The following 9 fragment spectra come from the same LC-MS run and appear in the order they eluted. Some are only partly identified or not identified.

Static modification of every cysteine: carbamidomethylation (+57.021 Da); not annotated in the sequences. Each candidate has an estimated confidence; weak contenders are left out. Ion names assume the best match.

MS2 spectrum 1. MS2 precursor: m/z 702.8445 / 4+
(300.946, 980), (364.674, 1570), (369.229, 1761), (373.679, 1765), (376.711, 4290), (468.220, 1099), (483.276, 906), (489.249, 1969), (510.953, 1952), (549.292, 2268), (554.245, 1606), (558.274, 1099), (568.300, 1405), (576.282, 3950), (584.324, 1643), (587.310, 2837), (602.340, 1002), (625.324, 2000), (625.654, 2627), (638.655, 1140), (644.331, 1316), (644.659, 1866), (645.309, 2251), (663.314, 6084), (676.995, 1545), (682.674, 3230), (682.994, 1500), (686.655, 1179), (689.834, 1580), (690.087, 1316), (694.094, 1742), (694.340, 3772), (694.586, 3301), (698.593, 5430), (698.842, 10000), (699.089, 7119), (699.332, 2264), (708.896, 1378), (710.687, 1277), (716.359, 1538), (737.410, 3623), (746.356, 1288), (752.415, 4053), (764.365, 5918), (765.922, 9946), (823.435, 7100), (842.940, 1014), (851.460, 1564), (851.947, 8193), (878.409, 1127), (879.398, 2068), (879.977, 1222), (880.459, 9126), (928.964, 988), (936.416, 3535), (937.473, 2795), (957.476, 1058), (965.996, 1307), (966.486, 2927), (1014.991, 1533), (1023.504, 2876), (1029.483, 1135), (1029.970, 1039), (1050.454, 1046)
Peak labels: 369.229: y3 +PPR, 483.276: y4 +N, 584.324: y5 +T, 752.415: y7 +PA, 376.711: y7^2, 602.340: y11^2, 708.896: y13^2 +GR, 737.410: y14^2 +G, 765.922: y15^2 +G, 510.953: y15^3, 823.435: y16^2 +N(deam), 549.292: y16^3, 851.947: y17^2 +G, 568.300: y17^3, 880.459: y18^2 +G, 587.310: y18^3, 937.473: y19^2 +N, 625.324: y19^3, 965.996: y20^2 +G, 644.331: y20^3, 489.249: b5, 576.282: b6 +S, 663.314: b7 +S, 764.365: b8 +T, 878.409: b9 +N, 468.220: b10^2 +G, 842.940: y17-18^2, 928.964: y19-17^2, 957.476: y20-17^2, 558.274: b6-18, 645.309: b7-18, 746.356: b8-18, 373.679: b8-18^2, 698.593: precursor-17^4, 625.654: y19^3 M+1, 698.842: precursor-17^4 M+1, 699.089: precursor-17^4 M+2
Assignment: RASSSSSTNGNGGN(deam)GGGRPPKEPATNPPR [likely, 70%]; else RASSSSSTNGN(deam)GGNGGGRPPKEPATNPPR [unlikely, 15%]; else other [unlikely, 15%]

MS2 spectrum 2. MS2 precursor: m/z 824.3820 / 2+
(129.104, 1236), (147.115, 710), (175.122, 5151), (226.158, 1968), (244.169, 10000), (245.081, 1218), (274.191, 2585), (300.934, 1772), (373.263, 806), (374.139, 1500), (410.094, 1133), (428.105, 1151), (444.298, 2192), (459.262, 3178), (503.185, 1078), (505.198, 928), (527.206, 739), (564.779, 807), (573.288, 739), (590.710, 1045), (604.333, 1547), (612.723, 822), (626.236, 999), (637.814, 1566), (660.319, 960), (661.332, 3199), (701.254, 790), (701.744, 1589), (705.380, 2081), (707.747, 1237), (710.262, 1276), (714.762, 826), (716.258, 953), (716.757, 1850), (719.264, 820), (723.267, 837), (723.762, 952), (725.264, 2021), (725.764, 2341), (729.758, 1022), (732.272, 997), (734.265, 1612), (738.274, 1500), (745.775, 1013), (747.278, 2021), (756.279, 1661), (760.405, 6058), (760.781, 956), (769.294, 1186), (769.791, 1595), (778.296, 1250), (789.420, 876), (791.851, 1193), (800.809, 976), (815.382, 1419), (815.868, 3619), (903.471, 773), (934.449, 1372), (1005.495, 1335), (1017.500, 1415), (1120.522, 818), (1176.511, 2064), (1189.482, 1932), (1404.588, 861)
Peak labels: 147.115: y1 +K, 244.169: y2 +P, 459.262: y4 +SQ, 789.420: y7 +KSD, 903.471: y8 +N, 1017.500: y9 +N, 573.288: y10^2 +Q, 637.814: y11^2 +E, 374.139: b3 +(pyro)-EFD, 503.185: b4 +E, 1189.482: b10, 1404.588: b12 +SQ, 129.104: y1-18, 226.158: y2-18, 564.779: y10-17^2, 815.868: precursor-17^2
Assignment: (pyro)-EFDEQNNKSDSQPK [likely, 70%]; else other [unlikely, 30%]

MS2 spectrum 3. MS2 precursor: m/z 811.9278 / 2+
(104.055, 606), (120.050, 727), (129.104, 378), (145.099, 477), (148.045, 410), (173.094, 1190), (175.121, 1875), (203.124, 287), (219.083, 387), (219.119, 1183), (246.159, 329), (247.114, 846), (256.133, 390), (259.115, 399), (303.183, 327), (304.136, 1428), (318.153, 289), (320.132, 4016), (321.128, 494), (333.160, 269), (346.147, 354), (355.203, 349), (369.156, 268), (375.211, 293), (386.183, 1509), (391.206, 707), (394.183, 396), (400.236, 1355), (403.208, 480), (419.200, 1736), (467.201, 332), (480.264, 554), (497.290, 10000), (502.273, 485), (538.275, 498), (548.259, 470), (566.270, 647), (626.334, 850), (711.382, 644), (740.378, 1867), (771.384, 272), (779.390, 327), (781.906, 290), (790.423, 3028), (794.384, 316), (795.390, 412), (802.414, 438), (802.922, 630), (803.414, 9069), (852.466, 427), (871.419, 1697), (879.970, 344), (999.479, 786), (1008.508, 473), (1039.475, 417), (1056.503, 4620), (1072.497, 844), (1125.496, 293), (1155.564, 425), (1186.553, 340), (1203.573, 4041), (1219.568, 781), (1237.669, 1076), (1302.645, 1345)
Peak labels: no assignments
Assignment: no reliable match

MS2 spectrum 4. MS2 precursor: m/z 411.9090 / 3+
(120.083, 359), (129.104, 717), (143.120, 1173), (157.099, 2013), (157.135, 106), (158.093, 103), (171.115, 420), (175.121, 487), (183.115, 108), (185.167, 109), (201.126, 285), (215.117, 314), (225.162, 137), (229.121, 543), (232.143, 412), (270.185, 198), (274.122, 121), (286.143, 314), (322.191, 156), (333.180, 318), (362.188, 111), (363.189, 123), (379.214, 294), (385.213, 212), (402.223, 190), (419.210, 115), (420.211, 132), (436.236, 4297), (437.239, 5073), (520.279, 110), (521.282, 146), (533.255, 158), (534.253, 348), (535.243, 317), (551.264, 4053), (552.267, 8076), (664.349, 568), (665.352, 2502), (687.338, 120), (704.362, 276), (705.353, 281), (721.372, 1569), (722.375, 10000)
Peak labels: no assignments
Assignment: none found

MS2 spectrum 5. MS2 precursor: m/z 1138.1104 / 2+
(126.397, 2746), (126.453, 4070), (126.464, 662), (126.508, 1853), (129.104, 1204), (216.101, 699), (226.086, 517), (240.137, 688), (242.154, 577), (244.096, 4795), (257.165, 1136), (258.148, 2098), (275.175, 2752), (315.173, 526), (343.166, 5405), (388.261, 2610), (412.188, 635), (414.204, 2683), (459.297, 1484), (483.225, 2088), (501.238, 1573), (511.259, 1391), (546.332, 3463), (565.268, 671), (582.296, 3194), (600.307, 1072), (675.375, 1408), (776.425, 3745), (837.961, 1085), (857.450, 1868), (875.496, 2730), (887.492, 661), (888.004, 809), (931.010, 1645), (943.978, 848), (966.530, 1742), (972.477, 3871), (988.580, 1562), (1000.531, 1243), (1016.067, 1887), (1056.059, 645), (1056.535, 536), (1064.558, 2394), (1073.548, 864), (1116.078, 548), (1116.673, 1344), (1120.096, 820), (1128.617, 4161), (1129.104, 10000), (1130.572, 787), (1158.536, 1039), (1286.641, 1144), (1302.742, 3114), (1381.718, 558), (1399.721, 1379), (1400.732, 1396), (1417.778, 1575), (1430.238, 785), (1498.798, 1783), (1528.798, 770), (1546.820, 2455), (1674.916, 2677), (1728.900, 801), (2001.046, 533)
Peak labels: 275.175: y2 +QK, 388.261: y3 +L, 459.297: y4 +A, 546.332: y5 +S, 675.375: y6 +E, 776.425: y7 +T, 875.496: y8 +V, 988.580: y9 +I, 1116.673: y10 +K, 1302.742: y12 +GE, 1417.778: y13 +D, 1546.820: y14 +E, 1674.916: y15 +K, 837.961: y15^2, 887.492: y16^2 +V, 931.010: y17^2 +S, 966.530: y18^2 +A, 1016.067: y19^2 +V, 244.096: b2 +NE, 343.166: b3 +V, 414.204: b4 +A, 501.238: b5 +S, 600.307: b6 +V, 857.450: b8 +KE, 972.477: b9 +D, 1158.536: b11 +GE, 1286.641: b12 +K, 1399.721: b13 +I, 1498.798: b14 +V, 1728.900: b16 +TE, 943.978: b18^2 +SA, 1000.531: b19^2 +L, 1064.558: b20^2 +Q, 129.104: y1-18, 257.165: y2-18, 258.148: y2-17, 1528.798: y14-18, 226.086: b2-18, 483.225: b5-18, 582.296: b6-18, 1381.718: b13-18, 216.101: a2, 315.173: a3, 1129.104: precursor-17^2, 242.154: int. LQ, 1400.732: b13 M+1
Assignment: NEVASVKEDGEKIVTESALQK via the M+1 peak [confident, 99%]

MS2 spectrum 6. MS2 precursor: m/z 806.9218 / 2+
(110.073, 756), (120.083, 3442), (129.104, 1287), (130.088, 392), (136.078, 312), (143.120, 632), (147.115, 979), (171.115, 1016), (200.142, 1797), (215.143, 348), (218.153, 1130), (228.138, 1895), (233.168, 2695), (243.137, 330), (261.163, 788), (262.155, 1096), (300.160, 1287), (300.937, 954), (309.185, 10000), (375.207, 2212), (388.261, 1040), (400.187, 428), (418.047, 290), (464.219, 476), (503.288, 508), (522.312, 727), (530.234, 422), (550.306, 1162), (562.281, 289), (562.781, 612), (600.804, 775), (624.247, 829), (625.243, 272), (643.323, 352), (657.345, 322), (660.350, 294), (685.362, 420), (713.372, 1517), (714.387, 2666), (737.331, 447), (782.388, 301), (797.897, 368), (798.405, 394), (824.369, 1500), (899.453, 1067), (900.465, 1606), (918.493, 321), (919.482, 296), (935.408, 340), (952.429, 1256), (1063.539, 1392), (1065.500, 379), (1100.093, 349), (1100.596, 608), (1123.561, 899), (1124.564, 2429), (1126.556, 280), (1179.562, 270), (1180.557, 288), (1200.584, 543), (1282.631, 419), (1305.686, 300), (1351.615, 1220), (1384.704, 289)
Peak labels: 147.115: y1 +K, 218.153: y2 +A, 388.261: y4 +GI, 503.288: y5 +N(deam), 714.387: y7 +PN, 900.465: y8 +W, 1063.539: y9 +Y, 600.804: y10^2 +H, 657.345: y11^2 +L, 171.115: b2 +AV, 300.160: b3 +E, 550.306: b5 +LH, 713.372: b6 +Y, 899.453: b7 +W, 129.104: y1-18, 130.088: y1-17, 200.142: y2-18, 143.120: a2, 522.312: a5, 798.405: precursor-17^2, 400.187: int. NN(deam)GI, 110.073: Imm-H, 136.078: Imm-Y
Assignment: AVELHYWPNN(deam)GIAK [confident, 98%]

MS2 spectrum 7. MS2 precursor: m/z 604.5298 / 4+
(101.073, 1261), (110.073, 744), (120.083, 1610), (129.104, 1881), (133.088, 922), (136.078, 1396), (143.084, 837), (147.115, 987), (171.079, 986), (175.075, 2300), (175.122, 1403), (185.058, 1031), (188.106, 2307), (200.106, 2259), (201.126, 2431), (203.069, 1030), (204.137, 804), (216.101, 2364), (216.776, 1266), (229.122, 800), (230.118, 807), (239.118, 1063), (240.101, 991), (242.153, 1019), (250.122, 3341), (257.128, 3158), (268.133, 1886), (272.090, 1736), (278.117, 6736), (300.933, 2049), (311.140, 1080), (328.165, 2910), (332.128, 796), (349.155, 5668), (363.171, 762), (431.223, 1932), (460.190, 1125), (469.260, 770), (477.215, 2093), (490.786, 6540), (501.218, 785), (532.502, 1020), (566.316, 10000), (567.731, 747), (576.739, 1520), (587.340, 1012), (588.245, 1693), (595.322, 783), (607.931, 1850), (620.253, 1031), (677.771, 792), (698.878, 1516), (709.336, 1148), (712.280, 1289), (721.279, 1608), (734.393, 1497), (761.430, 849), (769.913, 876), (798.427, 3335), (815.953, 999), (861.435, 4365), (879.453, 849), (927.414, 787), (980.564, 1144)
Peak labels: 175.122: y1 +R, 469.260: y3 +FF, 566.316: y4 +P, 861.435: y7 +D(-h2o)TP, 431.223: y7^2, 709.336: y19^3, 203.069: b2 +DS, 620.253: b12^2, 677.771: b13^2 +D, 721.279: b14^2 +S, 185.058: b2-18, 272.090: b3-18, 712.280: b14-18^2, 175.075: a2, 110.073: Imm-H, 120.083: Imm-F
Assignment: DSSPEKGHGNDDDSLD(-h2o)TPPFFR [unlikely, 15%]; else DSSPEKGHGNDDDSLDT(-h2o)PPFFR [unlikely, 15%]; else DSSPEKGHGNDDDS(-h2o)LDTPPFFR [unlikely, 10%]; else other [possible, 60%]

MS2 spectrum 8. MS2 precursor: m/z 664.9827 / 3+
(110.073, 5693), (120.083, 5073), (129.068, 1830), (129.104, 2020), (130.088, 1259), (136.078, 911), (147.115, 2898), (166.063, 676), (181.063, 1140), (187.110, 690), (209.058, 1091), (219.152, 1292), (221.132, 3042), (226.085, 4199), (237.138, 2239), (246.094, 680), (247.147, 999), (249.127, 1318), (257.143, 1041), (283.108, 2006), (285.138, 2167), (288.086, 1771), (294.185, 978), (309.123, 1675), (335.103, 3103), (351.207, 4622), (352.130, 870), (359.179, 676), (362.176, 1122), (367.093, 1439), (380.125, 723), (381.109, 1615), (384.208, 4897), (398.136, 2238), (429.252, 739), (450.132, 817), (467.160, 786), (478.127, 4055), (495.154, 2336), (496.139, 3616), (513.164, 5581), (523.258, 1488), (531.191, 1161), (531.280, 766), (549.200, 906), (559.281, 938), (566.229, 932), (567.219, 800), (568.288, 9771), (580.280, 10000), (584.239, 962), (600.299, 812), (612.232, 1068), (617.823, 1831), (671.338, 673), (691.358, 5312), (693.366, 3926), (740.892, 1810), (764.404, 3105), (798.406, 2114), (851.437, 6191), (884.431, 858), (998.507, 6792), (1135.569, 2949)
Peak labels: 147.115: y1 +K, 294.185: y2 +F, 351.207: y3 +G, 523.258: y5 +GD, 580.280: y6 +G, 693.366: y7 +I, 764.404: y8 +A, 851.437: y9 +S, 998.507: y10 +F, 1135.569: y11 +H, 568.288: y11^2, 617.823: y12^2 +V, 691.358: y13^2 +F, 740.892: y14^2 +V, 798.406: y15^2 +D, 884.431: y17^2 +GD, 226.085: b2 +(pyro)-EN, 283.108: b3 +G, 398.136: b4 +D, 513.164: b5 +D, 612.232: b6 +V, 129.104: y1-18, 130.088: y1-17, 559.281: y11-18^2, 209.058: b2-17, 380.125: b4-18, 381.109: b4-17, 495.154: b5-18, 496.139: b5-17, 584.239: a6, 219.152: int. VF-28, 237.138: int. VH, 247.147: int. VF, 257.143: int. HF-28, 285.138: int. HF, 288.086: int. GDD, 362.176: int. DVF, 384.208: int. FVH, 531.280: int. FVHF, 110.073: Imm-H, 120.083: Imm-F
Assignment: (pyro)-ENGDDVFVHFSAIGGDGFK [likely, 75%]; else other [unlikely, 25%]

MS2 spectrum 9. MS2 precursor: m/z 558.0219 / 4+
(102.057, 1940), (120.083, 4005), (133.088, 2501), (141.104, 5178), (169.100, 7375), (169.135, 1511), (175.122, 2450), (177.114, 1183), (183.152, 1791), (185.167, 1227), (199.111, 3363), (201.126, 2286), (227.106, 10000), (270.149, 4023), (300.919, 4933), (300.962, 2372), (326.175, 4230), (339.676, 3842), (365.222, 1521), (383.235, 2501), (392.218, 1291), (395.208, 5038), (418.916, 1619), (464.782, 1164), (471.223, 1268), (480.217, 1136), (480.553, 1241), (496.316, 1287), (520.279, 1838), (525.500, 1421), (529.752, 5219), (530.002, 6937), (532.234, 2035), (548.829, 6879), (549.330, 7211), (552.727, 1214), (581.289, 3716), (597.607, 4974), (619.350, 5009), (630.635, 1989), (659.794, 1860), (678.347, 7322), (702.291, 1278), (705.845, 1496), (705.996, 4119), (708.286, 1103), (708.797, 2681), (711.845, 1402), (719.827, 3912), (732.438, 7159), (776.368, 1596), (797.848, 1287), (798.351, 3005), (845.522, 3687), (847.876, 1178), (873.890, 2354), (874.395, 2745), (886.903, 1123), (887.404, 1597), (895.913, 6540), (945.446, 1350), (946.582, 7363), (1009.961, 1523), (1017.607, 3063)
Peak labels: 175.122: y1 +R, 395.208: y3 +GY, 581.289: y4 +W, 678.347: y5 +P, 339.676: y5^2, 797.848: y13^2, 895.913: y15^2 +PV, 945.446: y16^2 +V, 1009.961: y17^2 +E, 529.752: y18^4 +P, 886.903: y15-18^2, 887.404: y15-17^2, 183.152: a2, 102.057: Imm-E, 120.083: Imm-F, 530.002: y18^4 M+1
Assignment: LPEVPVFETIGMAEPWGYR with a calcium ion in place of two protons (+37.947 Da) (unlocalised) [possible, 40%]; else other [possible, 60%]

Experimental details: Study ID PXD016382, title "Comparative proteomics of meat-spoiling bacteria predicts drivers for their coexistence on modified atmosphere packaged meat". Sample details: material: bacterial cells; medium: meat simulation medium; time: exponential growth phase. Digest: trypsin. The spectra come from Q Exactive HF-X, and fragmentation was by HCD.